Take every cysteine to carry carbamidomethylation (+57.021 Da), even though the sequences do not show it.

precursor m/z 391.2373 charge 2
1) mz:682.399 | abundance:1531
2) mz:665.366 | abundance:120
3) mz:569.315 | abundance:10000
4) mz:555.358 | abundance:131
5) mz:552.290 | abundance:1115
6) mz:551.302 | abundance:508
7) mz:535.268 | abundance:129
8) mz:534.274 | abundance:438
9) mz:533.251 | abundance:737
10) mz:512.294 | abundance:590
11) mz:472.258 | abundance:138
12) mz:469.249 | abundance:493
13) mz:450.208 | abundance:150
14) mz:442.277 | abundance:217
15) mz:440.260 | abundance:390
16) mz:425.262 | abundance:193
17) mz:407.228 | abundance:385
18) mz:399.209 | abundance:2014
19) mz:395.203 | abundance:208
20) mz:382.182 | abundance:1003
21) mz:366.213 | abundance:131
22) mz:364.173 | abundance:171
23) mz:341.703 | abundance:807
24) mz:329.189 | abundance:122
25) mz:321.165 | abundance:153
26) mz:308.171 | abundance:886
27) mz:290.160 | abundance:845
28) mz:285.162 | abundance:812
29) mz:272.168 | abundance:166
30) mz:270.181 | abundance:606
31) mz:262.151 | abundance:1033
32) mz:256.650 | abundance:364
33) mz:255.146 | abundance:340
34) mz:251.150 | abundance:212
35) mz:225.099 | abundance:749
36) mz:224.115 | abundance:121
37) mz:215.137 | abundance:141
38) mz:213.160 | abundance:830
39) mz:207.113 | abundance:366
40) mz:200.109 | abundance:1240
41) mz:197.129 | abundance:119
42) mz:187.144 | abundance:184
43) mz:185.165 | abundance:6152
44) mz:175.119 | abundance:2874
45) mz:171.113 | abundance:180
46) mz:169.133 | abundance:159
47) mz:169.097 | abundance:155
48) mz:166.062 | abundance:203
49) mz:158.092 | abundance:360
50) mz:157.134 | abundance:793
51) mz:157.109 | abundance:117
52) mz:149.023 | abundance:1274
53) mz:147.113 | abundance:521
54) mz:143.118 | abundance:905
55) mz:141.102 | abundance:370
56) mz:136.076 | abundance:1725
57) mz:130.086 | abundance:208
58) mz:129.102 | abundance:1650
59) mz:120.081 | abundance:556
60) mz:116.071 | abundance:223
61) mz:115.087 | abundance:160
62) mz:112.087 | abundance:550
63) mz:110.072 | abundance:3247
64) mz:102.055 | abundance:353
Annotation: 175.12 [y1]; 262.15 [y2]; 399.21 [y3]; 512.29 [y4]; 256.65 [y4++]; 569.32 [y5]; 285.16 [y5++]; 682.40 [y6]; 341.70 [y6++]; 213.16 [b2]; 270.18 [b3]; 157.11 [y1-H2O]; 158.09 [y1-NH3]; 382.18 [y3-NH3]; 551.30 [y5-H2O]; 552.29 [y5-NH3]; 665.37 [y6-NH3]; 185.17 [a2]; 143.12 [int(IG-CO)]; 171.11 [int(IG)]; 225.10 [int(HS)]; 251.15 [int(IH)]; 308.17 [int(GIH)]; 395.20 [int(GIHS)]; 110.07 [imm(H)]; 112.09 [imm(R-NH3)]
Possible identities:
- VIGIHSR (99%)
Mass error: -0.7 ppm
Bonds covered: 6 of 6
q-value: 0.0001
Source protein: Elongation factor 3 (NCU07922, Q7S9Z6)
Neutral mass: 780.460 Da
Order taken from the database: none

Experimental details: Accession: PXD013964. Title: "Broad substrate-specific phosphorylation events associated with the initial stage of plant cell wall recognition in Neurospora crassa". Organism: Neurospora crassa. Sample details: strain: FGSC 2489; genotype: wild type; medium: Vogel's salts, pre-grown on 2% sucrose; treatment: glucomannodextrins; dose: 2 mM; time: 2 minute. Protein cleavage by trypsin. MS/MS acquired on Q Exactive.